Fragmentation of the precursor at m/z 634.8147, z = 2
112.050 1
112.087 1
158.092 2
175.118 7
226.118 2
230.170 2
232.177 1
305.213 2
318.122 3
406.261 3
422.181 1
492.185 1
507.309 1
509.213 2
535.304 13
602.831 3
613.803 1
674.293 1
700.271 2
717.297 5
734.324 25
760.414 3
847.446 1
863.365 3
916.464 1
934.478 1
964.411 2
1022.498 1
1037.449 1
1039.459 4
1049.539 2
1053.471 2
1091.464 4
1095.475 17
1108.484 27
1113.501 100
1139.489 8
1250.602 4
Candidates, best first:
1. (+304.21)-TEPQSSC(+57.02)R - high, 99%
Theoretical neutral mass: 1267.6151 Da | Mass error: -0.2 ppm | Matched intensity: 29% | Cleavages seen: 6 of 7 | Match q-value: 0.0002 | Source protein: Putative E3 ubiquitin-protein ligase UBR7 (Ubr7, Q8BU04) | Organism: Mus musculus | Observed mass: 1267.615 Da | Residues whose order the peaks leave open: P3-Q4
Peak identities: 175.118 y1; 422.181 y3; 509.213 y4; 734.324 y6; 863.365 y7; 406.261 b1; 535.304 b2; 760.414 b4; 847.446 b5; 934.478 b6; 158.092 y1-17; 318.122 y2-17; 492.185 y4-17; 717.297 y6-17; 916.464 b6-18; 507.309 a2; 112.087 immonium R-17; 305.213 cleaved tag

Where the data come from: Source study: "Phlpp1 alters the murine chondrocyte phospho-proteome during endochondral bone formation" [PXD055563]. The sample comes from Mus musculus. Experimental condition: material: chondrocytes; extract: total protein (unenriched); fraction: 01. Digestion was done with trypsin. Note that the instrument was Orbitrap Fusion Lumos.